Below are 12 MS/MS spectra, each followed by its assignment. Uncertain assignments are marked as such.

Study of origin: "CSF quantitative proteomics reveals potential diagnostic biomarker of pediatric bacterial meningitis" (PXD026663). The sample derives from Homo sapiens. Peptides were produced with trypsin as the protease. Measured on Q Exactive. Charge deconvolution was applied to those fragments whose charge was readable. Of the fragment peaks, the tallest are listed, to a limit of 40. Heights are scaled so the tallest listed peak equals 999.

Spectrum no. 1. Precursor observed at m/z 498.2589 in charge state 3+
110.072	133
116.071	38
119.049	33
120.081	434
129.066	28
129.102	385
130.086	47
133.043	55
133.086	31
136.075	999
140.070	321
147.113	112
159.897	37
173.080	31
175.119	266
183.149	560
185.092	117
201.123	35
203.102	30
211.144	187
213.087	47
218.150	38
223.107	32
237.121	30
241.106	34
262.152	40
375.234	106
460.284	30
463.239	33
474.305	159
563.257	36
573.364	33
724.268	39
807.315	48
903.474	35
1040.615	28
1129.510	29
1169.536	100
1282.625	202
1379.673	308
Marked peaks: y1 (175.119) | a2 (183.149) | b2 (211.144) | y2 (262.152) | y3 (375.234) | y4 (474.305) | y5 (573.364) | y9 (903.474) | y11 (1169.536) | y12 (1282.625) | y13 (1379.673)
Likeliest peptide: IPIEDGSGEVVLSR + a sodium ion in place of a proton (+21.982 Da) (site open) - 90%

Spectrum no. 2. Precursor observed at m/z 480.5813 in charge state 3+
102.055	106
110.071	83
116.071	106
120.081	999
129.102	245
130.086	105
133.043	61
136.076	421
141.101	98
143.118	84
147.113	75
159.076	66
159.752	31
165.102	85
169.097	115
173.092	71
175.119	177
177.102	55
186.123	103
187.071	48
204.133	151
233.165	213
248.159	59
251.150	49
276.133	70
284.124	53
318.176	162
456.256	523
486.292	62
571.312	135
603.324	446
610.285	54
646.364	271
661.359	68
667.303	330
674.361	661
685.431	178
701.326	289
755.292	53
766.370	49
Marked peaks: imm F (120.081) | y1-H2O (129.102) | y1-NH3 (130.086) | imm Y (136.076) | y1 (147.113) | b4 (456.256) | b5 (603.324) | y4 (610.285) | a6 (646.364) | y5 (667.303) | b6 (674.361) | y6 (766.370)
Likeliest peptide: RALDFAVGE[Carbamidomethyl]YNK - 25%; else RALDFAVGEYNK[Carbamidomethyl] - 25%
Too few site-determining ions to place the modification firmly.

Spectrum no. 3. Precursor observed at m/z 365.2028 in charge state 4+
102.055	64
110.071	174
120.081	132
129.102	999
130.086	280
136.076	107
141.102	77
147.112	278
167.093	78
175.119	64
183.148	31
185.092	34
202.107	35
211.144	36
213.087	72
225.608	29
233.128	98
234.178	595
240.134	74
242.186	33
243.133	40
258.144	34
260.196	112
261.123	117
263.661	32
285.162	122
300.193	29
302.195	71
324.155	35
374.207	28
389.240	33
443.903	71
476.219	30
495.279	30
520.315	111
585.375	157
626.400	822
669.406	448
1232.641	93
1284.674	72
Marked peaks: imm H (110.071) | imm F (120.081) | y1-H2O (129.102) | y1-NH3 (130.086) | imm Y (136.076) | y1 (147.112) | y2-H2O (242.186) | y2 (260.196) | b3-NH3 (324.155) | internal PYL (374.207) | y10+++ (443.903) | y7++ (495.279) | y4 (520.315) | y9 (1232.641)
Likeliest peptide: KPDQH[Carbamidomethyl]FKPYLK - 50%; else KPDQHFK[Carbamidomethyl]PYLK - 20%
Too few site-determining ions to place the modification firmly.

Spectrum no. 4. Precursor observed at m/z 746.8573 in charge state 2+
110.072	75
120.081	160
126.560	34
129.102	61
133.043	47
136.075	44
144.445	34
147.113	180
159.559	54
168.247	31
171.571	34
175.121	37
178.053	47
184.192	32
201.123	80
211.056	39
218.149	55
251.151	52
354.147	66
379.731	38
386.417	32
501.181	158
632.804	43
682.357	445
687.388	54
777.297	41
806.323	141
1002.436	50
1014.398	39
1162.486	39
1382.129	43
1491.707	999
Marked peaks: y1-H2O (129.102) | imm C(cam) (133.043) | y1 (147.113) | y2-NH3 (201.123) | y2 (218.149) | y6 (687.388) | b8 (806.323) | b10 (1002.436) | b11 (1162.486)
Likeliest peptide: EVGPTNADPVC[Carbamidomethyl]LAK plus a sodium ion in place of a proton (+21.982 Da), site not determined - 40%

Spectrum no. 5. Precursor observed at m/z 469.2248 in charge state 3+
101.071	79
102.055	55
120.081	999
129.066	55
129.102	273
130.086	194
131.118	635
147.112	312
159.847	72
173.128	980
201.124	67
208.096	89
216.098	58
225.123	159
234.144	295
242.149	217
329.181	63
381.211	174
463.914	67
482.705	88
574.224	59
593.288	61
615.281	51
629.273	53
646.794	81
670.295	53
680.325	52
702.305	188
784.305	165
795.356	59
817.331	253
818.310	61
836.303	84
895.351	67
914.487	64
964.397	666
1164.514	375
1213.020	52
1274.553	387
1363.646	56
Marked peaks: imm Q (101.071) | imm F (120.081) | y1-H2O (129.102) | y1-NH3 (130.086) | y1 (147.112) | internal SL-CO (173.128) | internal SL (201.124) | internal QS (216.098) | b2-NH3 (225.123) | y2 (234.144) | b2 (242.149) | b3 (329.181) | y3 (381.211) | y8++ (482.705) | y5 (615.281) | y11++ (646.794) | y6 (702.305) | y7 (817.331) | y8 (964.397) | y10 (1164.514) | y11-H2O (1274.553)
Likeliest peptide: LQSLFDSPDFSK with a sodium ion in place of a proton (+21.982 Da) (unlocalised) - 90%

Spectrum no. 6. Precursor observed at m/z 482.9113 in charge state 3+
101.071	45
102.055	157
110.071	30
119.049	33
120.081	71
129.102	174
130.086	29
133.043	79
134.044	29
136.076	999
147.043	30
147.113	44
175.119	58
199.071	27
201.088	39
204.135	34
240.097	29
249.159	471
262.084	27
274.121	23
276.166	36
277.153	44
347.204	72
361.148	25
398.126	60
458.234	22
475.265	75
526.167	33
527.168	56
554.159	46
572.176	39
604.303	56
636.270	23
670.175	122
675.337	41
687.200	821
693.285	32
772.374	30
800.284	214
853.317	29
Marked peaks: imm Q (101.071) | imm E (102.055) | b2-H2O++ (120.081) | y1 (175.119) | y2 (276.166) | y3 (347.204) | y4-NH3 (458.234) | y4 (475.265) | y5 (604.303) | y6 (675.337) | b6 (772.374)
Likeliest peptide: KQELSE[Carbamidomethyl]AEQATR - 20%; else KQE[Carbamidomethyl]LSEAEQATR - 15%
Too few site-determining ions to place the modification firmly.

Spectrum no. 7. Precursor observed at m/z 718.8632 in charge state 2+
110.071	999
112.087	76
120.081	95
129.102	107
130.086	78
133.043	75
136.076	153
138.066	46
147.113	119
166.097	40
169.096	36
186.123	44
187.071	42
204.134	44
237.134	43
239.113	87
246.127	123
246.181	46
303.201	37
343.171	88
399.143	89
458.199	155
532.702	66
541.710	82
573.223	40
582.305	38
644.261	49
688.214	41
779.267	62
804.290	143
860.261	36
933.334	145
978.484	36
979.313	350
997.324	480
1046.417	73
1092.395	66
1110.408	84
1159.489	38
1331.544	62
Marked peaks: imm F (120.081) | y1-H2O (129.102) | y1-NH3 (130.086) | a1 (133.043) | y1 (147.113) | a2 (246.127) | y2 (246.181) | y11++ (582.305) | y10 (978.484)
Likeliest peptide: C[Carbamidomethyl]LK[Carbamidomethyl]DGAGDVAFVK - 30%; else [Carbamidomethyl]-C[Carbamidomethyl]LKDGAGDVAFVK - 5%
Too few site-determining ions to place the modification firmly.

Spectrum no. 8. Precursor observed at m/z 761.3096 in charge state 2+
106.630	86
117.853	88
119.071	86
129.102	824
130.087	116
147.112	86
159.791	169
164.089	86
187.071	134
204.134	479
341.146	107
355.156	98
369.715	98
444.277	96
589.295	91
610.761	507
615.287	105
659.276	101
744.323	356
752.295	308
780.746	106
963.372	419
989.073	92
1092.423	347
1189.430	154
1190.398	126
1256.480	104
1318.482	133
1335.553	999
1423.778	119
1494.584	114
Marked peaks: y1-H2O (129.102) | y1-NH3 (130.087) | y1 (147.112) | b2 (187.071) | y2 (204.134) | y3 (355.156) | y10++ (610.761) | y11-H2O++ (659.276) | precursor-H2O++ (752.295) | y9 (1092.423) | b11 (1318.482) | y11 (1335.553)
Likeliest peptide: ADDKETC[Carbamidomethyl]FAEEGK plus a sodium ion in place of a proton (+21.982 Da), site not determined - 90%

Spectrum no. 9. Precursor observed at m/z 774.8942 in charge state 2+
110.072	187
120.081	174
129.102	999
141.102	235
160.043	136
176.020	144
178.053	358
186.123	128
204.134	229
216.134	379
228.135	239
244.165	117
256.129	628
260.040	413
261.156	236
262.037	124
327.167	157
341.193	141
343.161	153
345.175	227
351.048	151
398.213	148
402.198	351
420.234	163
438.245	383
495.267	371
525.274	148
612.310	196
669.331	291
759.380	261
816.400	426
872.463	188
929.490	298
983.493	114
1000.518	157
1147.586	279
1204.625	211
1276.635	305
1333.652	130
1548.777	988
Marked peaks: imm H (110.072) | imm F (120.081) | y1-H2O (129.102) | y2-H2O (186.123) | y2 (204.134) | b2 (216.134) | y3 (341.193) | b3 (402.198) | y4-H2O (420.234) | y4 (438.245) | y5 (525.274) | y6 (612.310) | y7 (759.380) | y8 (872.463) | y9-NH3 (983.493) | y9 (1000.518) | y10 (1147.586) | y11 (1333.652) | precursor (1548.777)
Likeliest peptide: SKE[Carbamidomethyl]FQLFSSPHGK - 45%; else [Carbamidomethyl]-SKEFQLFSSPHGK - 25%
Too few site-determining ions to place the modification firmly.

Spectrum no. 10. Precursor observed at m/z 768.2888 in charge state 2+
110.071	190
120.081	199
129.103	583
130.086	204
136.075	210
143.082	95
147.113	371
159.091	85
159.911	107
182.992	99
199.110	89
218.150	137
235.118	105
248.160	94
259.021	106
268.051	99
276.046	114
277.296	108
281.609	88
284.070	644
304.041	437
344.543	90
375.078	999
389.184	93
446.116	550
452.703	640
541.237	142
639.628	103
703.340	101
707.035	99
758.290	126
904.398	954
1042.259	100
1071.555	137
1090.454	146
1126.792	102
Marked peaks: imm H (110.071) | y1-H2O (129.103) | y1-NH3 (130.086) | imm Y (136.075) | internal AA (143.082) | y1 (147.113) | y2 (218.150) | internal PH (235.118) | a2 (276.046) | b2 (304.041) | b3 (375.078) | b4 (446.116) | y7++ (452.703) | y4 (541.237) | internal PHEC[Carbamidomethyl]YA (758.290) | y7 (904.398) | y9 (1090.454)
Likeliest peptide: C[Pyro-carbamidomethyl]C[Carbamidomethyl]AAADPHEC[Carbamidomethyl]YAK - 90%
Modified residues: cyclised carbamidomethylation on C1, carbamidomethylation on C2 and carbamidomethylation on C10 | Explained intensity: 70% | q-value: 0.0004

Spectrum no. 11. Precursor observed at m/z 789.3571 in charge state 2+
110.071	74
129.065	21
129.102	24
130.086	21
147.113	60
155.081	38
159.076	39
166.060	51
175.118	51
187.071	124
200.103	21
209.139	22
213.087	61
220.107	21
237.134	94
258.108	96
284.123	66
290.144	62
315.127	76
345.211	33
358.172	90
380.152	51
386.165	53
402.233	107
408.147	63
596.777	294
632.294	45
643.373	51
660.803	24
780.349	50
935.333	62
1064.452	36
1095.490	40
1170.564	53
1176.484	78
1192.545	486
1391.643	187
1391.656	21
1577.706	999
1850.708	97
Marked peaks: internal AG (129.065) | y1-H2O (129.102) | y1-NH3 (130.086) | y1 (147.113) | internal PG (155.081) | a2 (159.076) | b2 (187.071) | internal AGA (200.103) | b3 (258.108) | internal PGE (284.123) | b4 (315.127) | y3 (345.211) | a5 (358.172) | b5 (386.165) | y4 (402.233) | y11++ (596.777) | y12++ (632.294) | y6 (643.373) | y13++ (660.803) | precursor-H2O++ (780.349) | b10 (935.333) | y10 (1095.490) | b12 (1176.484) | y11 (1192.545) | y14 (1391.643) | precursor (1577.706)
Likeliest peptide: GEAGAPGEEDIQGPTK with a sodium ion in place of a proton (+21.982 Da) (unlocalised) - 90%

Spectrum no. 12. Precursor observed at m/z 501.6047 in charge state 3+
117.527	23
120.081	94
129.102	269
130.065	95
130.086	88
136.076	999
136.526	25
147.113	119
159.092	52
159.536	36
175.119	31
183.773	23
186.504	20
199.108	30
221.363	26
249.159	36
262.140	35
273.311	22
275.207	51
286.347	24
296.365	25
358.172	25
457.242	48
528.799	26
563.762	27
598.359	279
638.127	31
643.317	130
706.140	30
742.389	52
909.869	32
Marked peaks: y1-H2O (129.102) | y1-NH3 (130.086) | imm Y (136.076) | y1 (147.113) | imm W (159.092) | y2 (275.207) | b3 (358.172) | b4 (457.242) | y5 (598.359) | b5 (643.317) | b6 (742.389)
Likeliest peptide: [Carbamidomethyl]-GDKVWVYPPEKK - 45%; else GDK[Carbamidomethyl]VWVYPPEKK - 15%; else GD[Carbamidomethyl]KVWVYPPEKK - 10%
Too few site-determining ions to place the modification firmly.